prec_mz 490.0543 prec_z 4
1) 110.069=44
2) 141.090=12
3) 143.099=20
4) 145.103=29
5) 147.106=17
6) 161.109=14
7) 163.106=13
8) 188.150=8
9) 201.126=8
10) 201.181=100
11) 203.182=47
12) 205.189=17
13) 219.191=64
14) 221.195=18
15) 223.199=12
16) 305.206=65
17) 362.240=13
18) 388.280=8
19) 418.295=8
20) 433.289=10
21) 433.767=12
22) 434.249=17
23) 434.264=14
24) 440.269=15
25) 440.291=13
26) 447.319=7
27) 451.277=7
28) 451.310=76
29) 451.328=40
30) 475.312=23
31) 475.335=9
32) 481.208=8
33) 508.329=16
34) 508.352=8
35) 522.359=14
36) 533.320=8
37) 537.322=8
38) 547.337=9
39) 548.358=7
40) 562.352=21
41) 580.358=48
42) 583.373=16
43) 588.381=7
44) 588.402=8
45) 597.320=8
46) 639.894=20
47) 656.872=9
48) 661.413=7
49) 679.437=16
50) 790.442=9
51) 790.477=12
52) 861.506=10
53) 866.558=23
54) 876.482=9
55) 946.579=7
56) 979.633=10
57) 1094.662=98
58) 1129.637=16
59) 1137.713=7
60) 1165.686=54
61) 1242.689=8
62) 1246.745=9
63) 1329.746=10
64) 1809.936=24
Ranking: {"(itraq8)-EK(itraq8)LDALVEK(itraq8)": 0.99}
PTMs: an iTRAQ 8-plex tag on the N-terminus, an iTRAQ 8-plex tag on K2 and an iTRAQ 8-plex tag on K9
Formula: C67[13C]21H153N20[15N]3O25
Calculated monoisotopic mass: 1956.2024 Da
Explained intensity: 30%
Bonds covered: 8 of 8
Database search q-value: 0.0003
Peak labels:
mz,ion
434.249,b(1)
451.310,y(1)
537.322,y(7)-H2O(2+)
562.352,y(2)-H2O
580.358,y(2)
639.894,b(6)(2+)
661.413,y(3)-H2O
679.437,y(3)
866.558,b(2)
979.633,b(3)
1094.662,b(4)
1165.686,b(5)

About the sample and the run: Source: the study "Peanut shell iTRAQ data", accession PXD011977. Source species: Arachis hypogaea. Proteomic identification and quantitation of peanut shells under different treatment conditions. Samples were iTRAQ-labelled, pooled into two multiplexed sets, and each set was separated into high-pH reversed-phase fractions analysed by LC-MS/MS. Conditions of this sample: run type: fraction series; material: shell; extract: high-pH reversed-phase peptide fraction; itraq channels: mixed treatment conditions. The proteins underwent trypsin digestion. What were the spectra measured on? TripleTOF 5600.